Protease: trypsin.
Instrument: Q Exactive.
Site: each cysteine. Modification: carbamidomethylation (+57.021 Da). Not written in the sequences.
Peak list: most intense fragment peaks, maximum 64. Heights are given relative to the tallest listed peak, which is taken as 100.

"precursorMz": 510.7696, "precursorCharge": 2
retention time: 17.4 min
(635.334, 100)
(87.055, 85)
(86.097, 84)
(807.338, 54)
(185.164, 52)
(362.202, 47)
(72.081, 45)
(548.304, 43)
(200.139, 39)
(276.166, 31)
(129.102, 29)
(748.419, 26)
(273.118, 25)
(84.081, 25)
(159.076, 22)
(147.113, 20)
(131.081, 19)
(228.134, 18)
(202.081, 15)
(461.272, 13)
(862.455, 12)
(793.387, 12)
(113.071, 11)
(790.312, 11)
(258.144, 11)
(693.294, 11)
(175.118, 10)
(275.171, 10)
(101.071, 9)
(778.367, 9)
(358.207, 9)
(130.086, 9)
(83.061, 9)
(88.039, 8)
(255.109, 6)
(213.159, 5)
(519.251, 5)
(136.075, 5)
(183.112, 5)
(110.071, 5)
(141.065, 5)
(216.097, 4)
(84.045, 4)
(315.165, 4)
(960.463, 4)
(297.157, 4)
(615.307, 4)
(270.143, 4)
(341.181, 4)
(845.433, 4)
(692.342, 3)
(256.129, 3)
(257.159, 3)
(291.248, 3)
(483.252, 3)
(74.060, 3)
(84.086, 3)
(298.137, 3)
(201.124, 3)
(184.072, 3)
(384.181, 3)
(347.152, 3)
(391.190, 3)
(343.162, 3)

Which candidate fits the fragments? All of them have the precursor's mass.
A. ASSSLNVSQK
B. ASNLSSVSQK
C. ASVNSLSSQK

Answer: B

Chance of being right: 0.99
Identified fragments: {"72.081": "immonium V", "84.045": "immonium Q-NH3", "84.081": "immonium K-NH3", "86.097": "immonium L/I", "87.055": "immonium N", "101.071": "immonium Q", "129.102": "y1-H2O", "130.086": "y1-NH3", "131.081": "a2", "141.065": "b2-H2O", "147.113": "y1", "159.076": "b2", "183.112": "int. LS-H2O", "184.072": "int. SN-H2O", "200.139": "int. NL-CO", "201.124": "int. LS", "202.081": "int. SN", "216.097": "int. SQ", "228.134": "int. NL", "255.109": "b3-H2O", "257.159": "y2-H2O", "258.144": "y2-NH3", "273.118": "b3", "275.171": "y2", "297.157": "int. SNL-H2O", "315.165": "int. SNL", "362.202": "y3", "461.272": "y4", "548.304": "y5", "635.334": "y6", "748.419": "y7", "845.433": "y8-NH3", "862.455": "y8"}